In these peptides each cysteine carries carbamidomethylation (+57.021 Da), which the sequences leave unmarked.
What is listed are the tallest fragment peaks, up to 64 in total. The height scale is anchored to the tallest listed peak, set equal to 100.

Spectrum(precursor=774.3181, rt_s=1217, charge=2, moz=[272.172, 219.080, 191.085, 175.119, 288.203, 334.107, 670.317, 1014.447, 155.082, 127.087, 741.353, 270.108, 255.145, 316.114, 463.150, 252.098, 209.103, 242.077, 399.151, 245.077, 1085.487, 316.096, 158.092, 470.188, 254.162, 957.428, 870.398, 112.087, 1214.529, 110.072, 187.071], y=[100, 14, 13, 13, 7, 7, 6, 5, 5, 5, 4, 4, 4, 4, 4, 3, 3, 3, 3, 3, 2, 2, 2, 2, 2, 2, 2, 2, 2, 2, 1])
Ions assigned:
175.119 y1
272.172 y2
670.317 y6
741.353 y7
870.398 y8
957.428 y9
1014.447 y10
1085.487 y11
1214.529 y12
219.080 b2
334.107 b3
463.150 b4
158.092 y1-NH3
254.162 y2-H2O
255.145 y2-NH3
155.082 b2-CH4SO
270.108 b3-CH4SO
316.096 b3-H2O
399.151 b4-CH4SO
470.188 b5-CH4SO
191.085 a2
187.071 AD internal
245.077 DE internal
316.114 ADE internal
112.087 Imm-R-NH3
Likeliest peptide: M[Oxidation]ADEAGSEAGPEDPR
Reliability: very high, 99%
Modified residues: oxidation on M1 | Monoisotopic mass: 1546.6206 Da | Mass error: +0.7 ppm | Bond coverage: 10 of 14 | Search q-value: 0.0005 | Protein: Fibrinogen alpha chain (FGA, A0A3Q2HTG2) | Observed mass: 1546.622 Da | Residues whose order the peaks leave open: M1-A2, G10-D13

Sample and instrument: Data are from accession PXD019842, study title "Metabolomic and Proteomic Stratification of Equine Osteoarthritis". Organism: Equus caballus. The sample: material: synovial fluid; extract: native (no depletion). Cleaved with trypsin. Run on Q Exactive.